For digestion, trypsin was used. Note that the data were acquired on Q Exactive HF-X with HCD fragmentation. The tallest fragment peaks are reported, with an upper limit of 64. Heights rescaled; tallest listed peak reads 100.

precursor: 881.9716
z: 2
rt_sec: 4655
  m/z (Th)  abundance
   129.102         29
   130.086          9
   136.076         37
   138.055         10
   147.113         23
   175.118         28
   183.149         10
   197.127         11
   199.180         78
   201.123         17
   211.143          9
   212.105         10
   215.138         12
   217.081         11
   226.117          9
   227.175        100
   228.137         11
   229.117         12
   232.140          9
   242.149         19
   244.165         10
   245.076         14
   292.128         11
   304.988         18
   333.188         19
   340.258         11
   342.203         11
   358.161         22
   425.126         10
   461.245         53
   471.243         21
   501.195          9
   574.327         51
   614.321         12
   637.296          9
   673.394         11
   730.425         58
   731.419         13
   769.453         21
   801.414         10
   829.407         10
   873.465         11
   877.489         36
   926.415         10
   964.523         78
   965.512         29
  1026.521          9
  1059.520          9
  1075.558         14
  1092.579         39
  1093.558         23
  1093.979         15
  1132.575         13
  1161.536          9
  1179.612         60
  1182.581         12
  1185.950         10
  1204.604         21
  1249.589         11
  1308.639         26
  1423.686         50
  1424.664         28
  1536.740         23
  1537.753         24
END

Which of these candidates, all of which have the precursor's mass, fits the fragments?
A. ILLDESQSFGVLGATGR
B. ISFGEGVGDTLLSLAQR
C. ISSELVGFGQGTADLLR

Answer: A

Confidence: high, 99%
Identified fragments: y1 at 175.118, y2 at 232.140, y3 at 333.188, y5 at 461.245, y6 at 574.327, y7 at 673.394, y8 at 730.425, y9 at 877.489, y10 at 964.523, y11 at 1092.579, y12 at 1179.612, y13 at 1308.639, y14 at 1423.686, y15 at 1536.740, b2 at 227.175, b3 at 340.258, y11-17 at 1075.558, a2 at 199.180, parent-17^2 at 873.465, internal LD-28 at 201.123, internal ES at 217.081, internal LD at 229.117, internal LGA at 242.149, internal DE at 245.076, internal SFG at 292.128, internal LLD at 342.203, internal LDE at 358.161, internal LLDE at 471.243, y15 13C at 1537.753